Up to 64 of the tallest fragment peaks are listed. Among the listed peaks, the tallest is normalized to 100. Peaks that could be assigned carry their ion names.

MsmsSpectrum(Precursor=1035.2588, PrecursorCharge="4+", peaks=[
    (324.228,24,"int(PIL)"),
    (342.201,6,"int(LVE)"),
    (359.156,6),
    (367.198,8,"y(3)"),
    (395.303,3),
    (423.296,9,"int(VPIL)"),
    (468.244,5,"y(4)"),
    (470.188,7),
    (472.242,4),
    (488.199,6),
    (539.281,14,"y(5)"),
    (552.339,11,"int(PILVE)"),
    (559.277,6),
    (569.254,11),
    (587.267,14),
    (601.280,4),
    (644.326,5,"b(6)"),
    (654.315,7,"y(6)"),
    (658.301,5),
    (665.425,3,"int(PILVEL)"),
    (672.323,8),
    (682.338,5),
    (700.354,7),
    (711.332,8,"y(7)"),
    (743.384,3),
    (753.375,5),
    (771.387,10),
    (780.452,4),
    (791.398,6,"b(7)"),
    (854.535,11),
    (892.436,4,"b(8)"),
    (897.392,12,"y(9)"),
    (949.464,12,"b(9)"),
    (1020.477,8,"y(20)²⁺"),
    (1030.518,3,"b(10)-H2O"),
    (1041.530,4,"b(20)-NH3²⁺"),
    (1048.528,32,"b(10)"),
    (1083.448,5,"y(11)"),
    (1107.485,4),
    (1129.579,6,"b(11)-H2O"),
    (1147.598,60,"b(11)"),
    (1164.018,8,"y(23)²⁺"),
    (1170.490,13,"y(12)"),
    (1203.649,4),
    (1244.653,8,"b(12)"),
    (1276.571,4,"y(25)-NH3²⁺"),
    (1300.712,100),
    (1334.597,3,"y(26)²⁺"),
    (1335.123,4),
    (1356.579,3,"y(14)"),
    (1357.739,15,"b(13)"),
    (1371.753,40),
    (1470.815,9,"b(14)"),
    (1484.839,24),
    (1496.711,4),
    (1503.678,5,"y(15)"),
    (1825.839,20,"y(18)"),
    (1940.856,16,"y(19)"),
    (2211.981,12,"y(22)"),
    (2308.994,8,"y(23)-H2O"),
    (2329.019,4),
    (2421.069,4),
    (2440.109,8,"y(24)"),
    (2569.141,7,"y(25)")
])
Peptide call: SKGEELFTGVVPILVELDGDVN(deam)GHKFSVSGEGEGDATYGK (0.95)
Mods: deamidation on N22; Intensity explained: 56%; From protein: Green fluorescent protein (GFP, P42212); Position in protein: 2-41; Protein's organism: Aequorea victoria; Neutral mass: 4137.006 Da; Residues whose order the peaks leave open: S1-L6, G19-D20, G23-K25, S27-V28, G30-E31, G32-E33, Y38-K40

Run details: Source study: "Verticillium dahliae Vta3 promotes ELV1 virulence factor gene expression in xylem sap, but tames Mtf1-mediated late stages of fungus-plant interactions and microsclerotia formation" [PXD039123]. The sample material stems from Verticillium dahliae JR2. Sample conditions: strain: JR2; material: mycelium; medium: potato dextrose medium; time: 5 days growth; extract: GFP-Trap pull-down eluate. Proteolysis: trypsin. MS used: Q Exactive HF. These are deconvoluted peaks, so an ion of higher charge, the precursor included, can appear at its 1+ m/z.